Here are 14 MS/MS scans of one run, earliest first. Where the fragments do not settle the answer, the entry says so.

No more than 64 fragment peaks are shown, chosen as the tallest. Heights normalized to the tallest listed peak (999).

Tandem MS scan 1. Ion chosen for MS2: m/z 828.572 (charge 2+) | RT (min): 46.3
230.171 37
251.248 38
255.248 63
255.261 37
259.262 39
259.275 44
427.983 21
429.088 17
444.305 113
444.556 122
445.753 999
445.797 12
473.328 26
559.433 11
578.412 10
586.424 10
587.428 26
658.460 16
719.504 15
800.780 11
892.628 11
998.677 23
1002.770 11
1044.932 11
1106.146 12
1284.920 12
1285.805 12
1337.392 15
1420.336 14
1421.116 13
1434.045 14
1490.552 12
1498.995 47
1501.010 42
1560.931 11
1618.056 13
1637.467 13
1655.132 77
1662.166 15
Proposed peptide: [TMT6plex]-K[TMT6plex]APAK[TMT6plex]PK[TMT6plex]
Confidence: medium
Also possible: none found
Observed mass: 1655.129 Da
Ion assignments:
| m/z | ion |
|---|---|
| 230.171 | intact tag |
| 473.328 | y2 |
| 559.433 | a1 |
| 587.428 | b1 |
| 658.460 | b2 |
| 998.677 | y5 |

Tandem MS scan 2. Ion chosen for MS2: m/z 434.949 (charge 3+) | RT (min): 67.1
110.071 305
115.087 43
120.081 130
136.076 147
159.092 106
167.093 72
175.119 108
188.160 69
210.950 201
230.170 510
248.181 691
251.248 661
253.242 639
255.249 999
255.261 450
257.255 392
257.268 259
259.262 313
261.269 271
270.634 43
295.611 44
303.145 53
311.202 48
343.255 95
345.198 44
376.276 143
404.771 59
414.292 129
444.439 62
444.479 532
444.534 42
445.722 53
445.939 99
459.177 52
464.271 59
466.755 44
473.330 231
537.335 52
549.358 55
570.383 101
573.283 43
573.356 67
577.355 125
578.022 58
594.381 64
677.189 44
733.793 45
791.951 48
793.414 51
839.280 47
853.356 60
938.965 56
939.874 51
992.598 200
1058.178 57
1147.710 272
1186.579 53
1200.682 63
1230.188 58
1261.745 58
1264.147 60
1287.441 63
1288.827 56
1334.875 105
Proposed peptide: [TMT6plex]-IAYRPPK[TMT6plex]
Confidence: medium
Also possible: none found
Observed mass: 1301.825 Da
Ion assignments:
| m/z | ion |
|---|---|
| 136.076 | immonium Y |
| 230.170 | intact tag |
| 343.255 | b1 |
| 376.276 | y1 |
| 414.292 | b2 |
| 473.330 | y2 |
| 549.358 | a3 |
| 570.383 | y3 |
| 577.355 | b3 |

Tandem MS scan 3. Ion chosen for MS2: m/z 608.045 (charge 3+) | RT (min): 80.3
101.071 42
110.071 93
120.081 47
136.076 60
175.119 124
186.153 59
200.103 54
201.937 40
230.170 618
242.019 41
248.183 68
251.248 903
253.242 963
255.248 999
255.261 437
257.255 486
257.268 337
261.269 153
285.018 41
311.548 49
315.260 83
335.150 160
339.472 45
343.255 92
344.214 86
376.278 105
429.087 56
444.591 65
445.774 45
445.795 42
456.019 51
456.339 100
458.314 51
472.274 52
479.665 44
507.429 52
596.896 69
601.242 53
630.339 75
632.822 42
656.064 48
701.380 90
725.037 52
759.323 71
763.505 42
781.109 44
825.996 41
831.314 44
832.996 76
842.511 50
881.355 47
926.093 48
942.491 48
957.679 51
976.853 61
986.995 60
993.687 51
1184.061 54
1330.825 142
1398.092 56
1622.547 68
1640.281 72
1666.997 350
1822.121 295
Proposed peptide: [TMT6plex]-NQASAQFLK[TMT6plex]K[TMT6plex]
Confidence: medium
Also possible: none found
Observed mass: 1821.113 Da
Ion assignments:
| m/z | ion |
|---|---|
| 101.071 | immonium Q |
| 120.081 | immonium F |
| 230.170 | intact tag |
| 344.214 | b1 |
| 376.278 | y1 |
| 472.274 | b2 |
| 596.896 | y6^2 |
| 630.339 | b4 |
| 701.380 | b5 |
| 993.687 | y4 |
| 1822.121 | precursor |

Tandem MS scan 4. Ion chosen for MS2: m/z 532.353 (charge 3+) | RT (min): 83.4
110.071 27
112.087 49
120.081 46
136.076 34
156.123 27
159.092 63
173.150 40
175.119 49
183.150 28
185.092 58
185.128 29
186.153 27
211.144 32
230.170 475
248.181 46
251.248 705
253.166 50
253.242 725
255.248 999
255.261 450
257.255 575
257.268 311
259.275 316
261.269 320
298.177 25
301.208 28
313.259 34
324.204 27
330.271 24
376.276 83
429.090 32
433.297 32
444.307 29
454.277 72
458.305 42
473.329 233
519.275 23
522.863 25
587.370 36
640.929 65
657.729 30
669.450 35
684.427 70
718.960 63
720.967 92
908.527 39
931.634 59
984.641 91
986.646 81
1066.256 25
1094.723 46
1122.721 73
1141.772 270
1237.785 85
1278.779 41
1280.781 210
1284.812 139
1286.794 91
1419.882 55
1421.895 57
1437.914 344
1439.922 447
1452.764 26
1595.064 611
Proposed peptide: [Acetyl]-AALRPLTK[TMT6plex]PK[TMT6plex]
Confidence: fairly high
Also possible: none found
Chemical formula: C68[13C]8H133N17[15N]2O17; Observed mass: 1594.037 Da; Order not shown by the fragments: A1-A2, T7-K8
Ion assignments:
| m/z | ion |
|---|---|
| 112.087 | immonium R-17 |
| 185.092 | b2 |
| 230.170 | intact tag |
| 298.177 | b3 |
| 376.276 | y1 |
| 433.297 | y7^3 |
| 454.277 | b4 |
| 473.329 | y2 |
| 522.863 | y5^2 |
| 640.929 | y7-17^2 |
| 931.634 | y4 |
| 1094.723 | a8 |
| 1122.721 | b8 |
| 1141.772 | y6 |

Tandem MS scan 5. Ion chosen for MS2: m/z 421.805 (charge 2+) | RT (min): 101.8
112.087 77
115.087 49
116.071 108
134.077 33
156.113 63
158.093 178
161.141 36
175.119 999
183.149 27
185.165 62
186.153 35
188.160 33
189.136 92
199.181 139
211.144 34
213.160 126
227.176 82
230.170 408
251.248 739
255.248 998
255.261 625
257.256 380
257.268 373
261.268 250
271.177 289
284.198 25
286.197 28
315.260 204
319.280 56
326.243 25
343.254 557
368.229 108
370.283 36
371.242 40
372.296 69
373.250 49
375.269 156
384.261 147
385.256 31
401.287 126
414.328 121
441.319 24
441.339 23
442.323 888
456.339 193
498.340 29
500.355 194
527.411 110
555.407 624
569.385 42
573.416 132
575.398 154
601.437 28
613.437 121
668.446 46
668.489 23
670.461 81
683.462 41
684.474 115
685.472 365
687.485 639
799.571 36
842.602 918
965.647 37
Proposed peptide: unknown
Observed mass: 841.595 Da

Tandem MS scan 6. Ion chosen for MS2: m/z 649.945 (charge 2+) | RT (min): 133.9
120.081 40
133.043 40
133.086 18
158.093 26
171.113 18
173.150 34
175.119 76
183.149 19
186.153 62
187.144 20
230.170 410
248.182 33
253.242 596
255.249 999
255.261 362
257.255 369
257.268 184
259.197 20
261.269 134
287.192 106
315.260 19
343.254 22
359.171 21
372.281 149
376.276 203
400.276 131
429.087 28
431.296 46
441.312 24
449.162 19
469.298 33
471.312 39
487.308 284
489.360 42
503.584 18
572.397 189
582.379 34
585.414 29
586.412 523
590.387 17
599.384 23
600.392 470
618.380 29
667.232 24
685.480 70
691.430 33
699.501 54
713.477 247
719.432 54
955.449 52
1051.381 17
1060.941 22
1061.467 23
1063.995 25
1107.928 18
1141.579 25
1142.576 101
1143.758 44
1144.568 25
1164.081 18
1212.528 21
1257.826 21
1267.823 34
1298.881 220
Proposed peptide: [TMT6plex]-GISLIPIK[TMT6plex]
Confidence: high
Also possible: none found
Chemical formula: C56[13C]8H113N11[15N]2O14; Observed mass: 1297.875 Da; Order not shown by the fragments: none
Ion assignments:
| m/z | ion |
|---|---|
| 230.170 | intact tag |
| 259.197 | a1 |
| 287.192 | b1 |
| 372.281 | a2 |
| 376.276 | y1 |
| 400.276 | b2 |
| 469.298 | b3-18 |
| 487.308 | b3 |
| 489.360 | y2 |
| 572.397 | a4 |
| 582.379 | b4-18 |
| 586.412 | y3 |
| 600.392 | b4 |
| 685.480 | a5 |
| 699.501 | y4 |
| 713.477 | b5 |
| 1298.881 | precursor |

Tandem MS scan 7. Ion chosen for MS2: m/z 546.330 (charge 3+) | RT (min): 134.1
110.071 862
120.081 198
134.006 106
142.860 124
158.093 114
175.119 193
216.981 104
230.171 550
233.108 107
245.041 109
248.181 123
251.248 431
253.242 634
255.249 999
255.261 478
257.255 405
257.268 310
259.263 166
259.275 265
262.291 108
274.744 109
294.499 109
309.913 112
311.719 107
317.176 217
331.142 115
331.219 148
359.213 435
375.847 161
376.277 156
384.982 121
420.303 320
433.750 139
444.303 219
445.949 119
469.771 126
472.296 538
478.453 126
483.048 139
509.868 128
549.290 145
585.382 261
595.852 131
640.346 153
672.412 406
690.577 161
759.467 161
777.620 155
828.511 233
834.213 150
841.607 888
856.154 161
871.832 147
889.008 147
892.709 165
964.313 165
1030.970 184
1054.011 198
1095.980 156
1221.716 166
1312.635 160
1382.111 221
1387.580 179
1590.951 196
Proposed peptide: [TMT6plex]-ELISHGAIWLLR
Confidence: fairly high
Also possible: none found
Chemical formula: C74[13C]4H126N19[15N]O18; Observed mass: 1635.968 Da; Order not shown by the fragments: A7-L11
Ion assignments:
| m/z | ion |
|---|---|
| 110.071 | immonium H |
| 158.093 | y1-17 |
| 175.119 | y1 |
| 230.171 | intact tag |
| 331.219 | a1 |
| 359.213 | b1 |
| 433.750 | b6^2 |
| 444.303 | a2 |
| 472.296 | b2 |
| 585.382 | b3 |
| 672.412 | b4 |
| 828.511 | y7 |

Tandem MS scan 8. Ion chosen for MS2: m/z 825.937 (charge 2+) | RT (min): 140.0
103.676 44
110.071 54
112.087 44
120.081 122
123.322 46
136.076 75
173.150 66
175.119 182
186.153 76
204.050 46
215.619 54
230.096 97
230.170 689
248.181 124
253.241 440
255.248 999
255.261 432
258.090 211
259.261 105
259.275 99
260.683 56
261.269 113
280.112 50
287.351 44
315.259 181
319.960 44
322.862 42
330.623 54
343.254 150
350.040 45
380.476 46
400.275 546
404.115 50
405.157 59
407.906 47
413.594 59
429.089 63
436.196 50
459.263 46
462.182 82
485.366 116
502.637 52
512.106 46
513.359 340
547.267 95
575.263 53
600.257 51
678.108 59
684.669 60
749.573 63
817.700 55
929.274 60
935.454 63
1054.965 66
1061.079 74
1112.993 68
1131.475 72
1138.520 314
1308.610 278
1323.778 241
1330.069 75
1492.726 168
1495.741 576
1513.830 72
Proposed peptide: [TMT6plex]-LGLPC[Carbamidomethyl]FGLQC[Carbamidomethyl]TR
Confidence: fairly high
Also possible: none found
Chemical formula: C69[13C]4H120N19[15N]O19S2; Observed mass: 1649.859 Da; Order not shown by the fragments: P4-Q9, C10-T11
Ion assignments:
| m/z | ion |
|---|---|
| 112.087 | immonium R-17 |
| 120.081 | immonium F |
| 175.119 | y1 |
| 230.170 | intact tag |
| 315.259 | a1 |
| 343.254 | b1 |
| 400.275 | b2 |
| 405.157 | PC[Carbamidomethyl]F internal |
| 436.196 | y3 |
| 462.182 | PC[Carbamidomethyl]FG internal |
| 485.366 | a3 |
| 513.359 | b3 |
| 575.263 | PC[Carbamidomethyl]FGL internal |
| 1138.520 | y9 |
| 1308.610 | y11 |

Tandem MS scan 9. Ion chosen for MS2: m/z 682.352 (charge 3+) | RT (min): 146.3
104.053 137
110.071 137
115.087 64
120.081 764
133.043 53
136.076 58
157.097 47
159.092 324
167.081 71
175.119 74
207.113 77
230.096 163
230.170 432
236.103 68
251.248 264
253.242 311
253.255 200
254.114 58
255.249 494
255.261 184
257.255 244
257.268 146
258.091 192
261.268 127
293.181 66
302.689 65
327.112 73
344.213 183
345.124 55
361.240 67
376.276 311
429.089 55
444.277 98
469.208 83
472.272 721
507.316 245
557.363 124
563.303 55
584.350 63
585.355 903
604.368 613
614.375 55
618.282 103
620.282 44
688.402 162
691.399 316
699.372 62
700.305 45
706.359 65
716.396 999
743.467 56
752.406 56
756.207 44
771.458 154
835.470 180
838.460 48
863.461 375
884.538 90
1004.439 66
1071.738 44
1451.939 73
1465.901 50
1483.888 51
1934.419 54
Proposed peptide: [TMT6plex]-NQLMFPC[Carbamidomethyl]SFSPMK[TMT6plex]
Confidence: high
Also possible: none found
Chemical formula: C86[13C]8H147N19[15N]2O23S3; Observed mass: 2044.034 Da; Order not shown by the fragments: P6-F9
Ion assignments:
| m/z | ion |
|---|---|
| 104.053 | immonium M |
| 120.081 | immonium F |
| 133.043 | immonium C(cam) |
| 230.096 | PC[Carbamidomethyl]-28 internal |
| 230.170 | intact tag |
| 258.091 | PC[Carbamidomethyl] internal |
| 302.689 | y3^2 |
| 327.112 | PC[Carbamidomethyl]S-18 internal |
| 344.213 | b1 |
| 345.124 | PC[Carbamidomethyl]S internal |
| 376.276 | y1 |
| 444.277 | a2 |
| 472.272 | b2 |
| 507.316 | y2 |
| 557.363 | a3 |
| 585.355 | b3 |
| 604.368 | y3 |
| 688.402 | a4 |
| 691.399 | y4 |
| 699.372 | b4-17 |
| 716.396 | b4 |
| 835.470 | a5 |
| 863.461 | b5 |

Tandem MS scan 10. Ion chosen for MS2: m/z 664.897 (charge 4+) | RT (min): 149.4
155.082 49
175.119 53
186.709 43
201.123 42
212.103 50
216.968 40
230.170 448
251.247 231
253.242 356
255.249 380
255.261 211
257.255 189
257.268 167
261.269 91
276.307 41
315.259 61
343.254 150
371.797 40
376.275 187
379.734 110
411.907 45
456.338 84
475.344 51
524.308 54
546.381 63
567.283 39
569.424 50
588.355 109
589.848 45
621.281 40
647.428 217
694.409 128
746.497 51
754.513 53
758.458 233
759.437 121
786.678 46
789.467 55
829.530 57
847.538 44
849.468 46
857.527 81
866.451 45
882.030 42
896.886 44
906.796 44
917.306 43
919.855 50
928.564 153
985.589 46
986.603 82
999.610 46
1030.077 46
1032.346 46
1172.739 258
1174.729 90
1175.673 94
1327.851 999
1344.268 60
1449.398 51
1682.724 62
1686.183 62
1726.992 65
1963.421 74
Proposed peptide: [TMT6plex]-LSGTIGVAAVTAGPGLTNTVTAVK[TMT6plex]
Confidence: high
Also possible: none found
Chemical formula: C112[13C]8H208N28[15N]2O36; Observed mass: 2655.559 Da; Order not shown by the fragments: S2-T4, I5-G6, V10-N18
Ion assignments:
| m/z | ion |
|---|---|
| 212.103 | GPG internal |
| 230.170 | intact tag |
| 315.259 | a1 |
| 343.254 | b1 |
| 376.275 | y1 |
| 475.344 | y2 |
| 546.381 | y3 |
| 588.355 | b4 |
| 647.428 | y4 |
| 746.497 | y5 |
| 758.458 | b6 |
| 829.530 | y6-18 |
| 847.538 | y6 |
| 857.527 | b7 |
| 928.564 | b8 |
| 999.610 | b9 |

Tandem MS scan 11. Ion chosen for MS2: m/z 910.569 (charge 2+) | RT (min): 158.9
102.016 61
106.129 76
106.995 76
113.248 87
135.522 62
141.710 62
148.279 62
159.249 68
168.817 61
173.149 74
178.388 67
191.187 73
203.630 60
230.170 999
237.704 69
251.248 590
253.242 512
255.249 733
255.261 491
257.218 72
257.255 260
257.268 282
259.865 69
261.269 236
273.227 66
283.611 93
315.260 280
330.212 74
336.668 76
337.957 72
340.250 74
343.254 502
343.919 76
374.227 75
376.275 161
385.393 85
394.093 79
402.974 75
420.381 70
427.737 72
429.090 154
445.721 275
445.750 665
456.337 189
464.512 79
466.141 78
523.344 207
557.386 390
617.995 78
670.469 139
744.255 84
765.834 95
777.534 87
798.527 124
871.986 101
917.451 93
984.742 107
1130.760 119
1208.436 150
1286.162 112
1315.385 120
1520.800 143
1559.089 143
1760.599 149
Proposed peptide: [TMT6plex]-IITLAGPTTSIFK[TMT6plex]
Confidence: high
Also possible: none found
Chemical formula: C80[13C]8H148N16[15N]2O22; Observed mass: 1819.123 Da; Order not shown by the fragments: A5-G6, P7-I11
Ion assignments:
| m/z | ion |
|---|---|
| 230.170 | intact tag |
| 315.260 | a1 |
| 343.254 | b1 |
| 376.275 | y1 |
| 456.337 | b2 |
| 523.344 | y2 |
| 557.386 | b3 |
| 670.469 | b4 |
| 798.527 | b6 |

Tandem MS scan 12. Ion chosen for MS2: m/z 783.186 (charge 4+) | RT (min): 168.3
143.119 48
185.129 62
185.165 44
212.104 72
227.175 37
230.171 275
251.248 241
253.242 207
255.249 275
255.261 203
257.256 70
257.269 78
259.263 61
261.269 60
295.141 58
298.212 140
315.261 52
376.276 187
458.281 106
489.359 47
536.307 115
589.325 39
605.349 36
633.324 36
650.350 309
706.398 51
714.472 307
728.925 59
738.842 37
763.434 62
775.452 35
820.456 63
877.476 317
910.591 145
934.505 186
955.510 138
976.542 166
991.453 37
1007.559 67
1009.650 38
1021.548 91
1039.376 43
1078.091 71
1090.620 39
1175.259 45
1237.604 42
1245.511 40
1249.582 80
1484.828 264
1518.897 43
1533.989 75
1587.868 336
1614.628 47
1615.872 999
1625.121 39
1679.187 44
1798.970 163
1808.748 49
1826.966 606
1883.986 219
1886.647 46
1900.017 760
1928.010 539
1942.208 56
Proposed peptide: [TMT6plex]-IDFTLDSPRPLMPNTILVGGINC[Carbamidomethyl]K[TMT6plex]
Confidence: high
Also possible: none found
Chemical formula: C134[13C]8H235N33[15N]2O39S2; Observed mass: 3128.715 Da; Order not shown by the fragments: I1-D2, L5-D6, P8-L11, P13-N14
Ion assignments:
| m/z | ion |
|---|---|
| 212.104 | PN internal |
| 227.175 | IL internal |
| 230.171 | intact tag |
| 315.261 | a1 |
| 376.276 | y1 |
| 458.281 | b2 |
| 536.307 | y2 |
| 605.349 | b3 |
| 633.324 | y3-17 |
| 650.350 | y3 |
| 706.398 | b4 |
| 763.434 | y4 |
| 820.456 | y5 |
| 877.476 | y6 |
| 934.505 | b6 |
| 955.510 | b15-18^2 |
| 976.542 | y7 |
| 1021.548 | b7 |
| 1484.828 | b11 |
| 1587.868 | a12 |
| 1615.872 | b12 |
| 1798.970 | a14 |
| 1826.966 | b14 |
| 1900.017 | a15 |
| 1928.010 | b15 |

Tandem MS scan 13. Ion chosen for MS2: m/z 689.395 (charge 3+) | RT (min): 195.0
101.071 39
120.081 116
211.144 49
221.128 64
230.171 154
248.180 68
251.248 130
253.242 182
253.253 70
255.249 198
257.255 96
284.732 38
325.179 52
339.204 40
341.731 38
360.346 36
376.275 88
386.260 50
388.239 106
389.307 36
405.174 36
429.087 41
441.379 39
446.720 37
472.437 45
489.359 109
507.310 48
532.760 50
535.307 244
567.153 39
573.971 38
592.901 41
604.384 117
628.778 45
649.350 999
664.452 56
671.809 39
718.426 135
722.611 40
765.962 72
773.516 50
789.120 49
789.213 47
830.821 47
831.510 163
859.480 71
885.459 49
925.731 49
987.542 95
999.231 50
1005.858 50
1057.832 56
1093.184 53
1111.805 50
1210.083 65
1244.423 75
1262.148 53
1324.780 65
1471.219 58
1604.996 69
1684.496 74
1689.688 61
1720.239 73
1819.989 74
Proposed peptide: [TMT6plex]-TGFNPLQTFLNDIK[TMT6plex]
Confidence: high
Also possible: none found
Chemical formula: C90[13C]8H154N20[15N]2O26; Observed mass: 2065.163 Da; Order not shown by the fragments: T1-G2, P5-L6, T8-F9
Ion assignments:
| m/z | ion |
|---|---|
| 101.071 | immonium Q |
| 120.081 | immonium F |
| 211.144 | PL internal |
| 230.171 | intact tag |
| 339.204 | PLQ internal |
| 376.275 | y1 |
| 388.239 | b2 |
| 489.359 | y2 |
| 507.310 | a3 |
| 535.307 | b3 |
| 604.384 | y3 |
| 649.350 | b4 |
| 718.426 | y4 |
| 831.510 | y5 |
| 859.480 | b6 |
| 987.542 | b7 |

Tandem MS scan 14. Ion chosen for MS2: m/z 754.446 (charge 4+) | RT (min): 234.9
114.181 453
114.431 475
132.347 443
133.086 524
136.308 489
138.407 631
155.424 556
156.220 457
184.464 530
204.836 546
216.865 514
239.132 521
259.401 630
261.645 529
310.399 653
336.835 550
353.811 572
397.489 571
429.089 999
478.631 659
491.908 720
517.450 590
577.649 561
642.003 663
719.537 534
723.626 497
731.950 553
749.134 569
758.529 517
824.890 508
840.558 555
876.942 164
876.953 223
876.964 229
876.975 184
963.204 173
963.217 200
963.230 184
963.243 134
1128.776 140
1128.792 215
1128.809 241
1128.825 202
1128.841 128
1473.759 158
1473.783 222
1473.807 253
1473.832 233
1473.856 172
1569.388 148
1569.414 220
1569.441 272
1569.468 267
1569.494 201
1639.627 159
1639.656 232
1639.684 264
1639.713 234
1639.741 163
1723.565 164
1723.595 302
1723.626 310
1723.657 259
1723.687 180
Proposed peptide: unknown
Observed mass: 3013.755 Da

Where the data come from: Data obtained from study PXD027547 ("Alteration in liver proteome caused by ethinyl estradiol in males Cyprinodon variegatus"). Derived from Cyprinodon variegatus. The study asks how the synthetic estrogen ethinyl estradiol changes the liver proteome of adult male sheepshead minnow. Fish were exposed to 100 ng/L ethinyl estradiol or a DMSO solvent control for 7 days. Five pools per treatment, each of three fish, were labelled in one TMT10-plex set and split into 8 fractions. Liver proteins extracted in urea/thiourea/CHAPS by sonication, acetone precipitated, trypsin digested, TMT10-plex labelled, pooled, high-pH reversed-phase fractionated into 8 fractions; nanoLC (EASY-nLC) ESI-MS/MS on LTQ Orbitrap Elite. Sample conditions: run type: fraction series; material: liver; sex: male; TMT mix: 5 ethinyl estradiol 100 ng/L pools and 5 solvent control (DMSO) pools; time: 7 days exposure. Proteins were digested with trypsin. Acquisition instrument: LTQ Orbitrap Elite.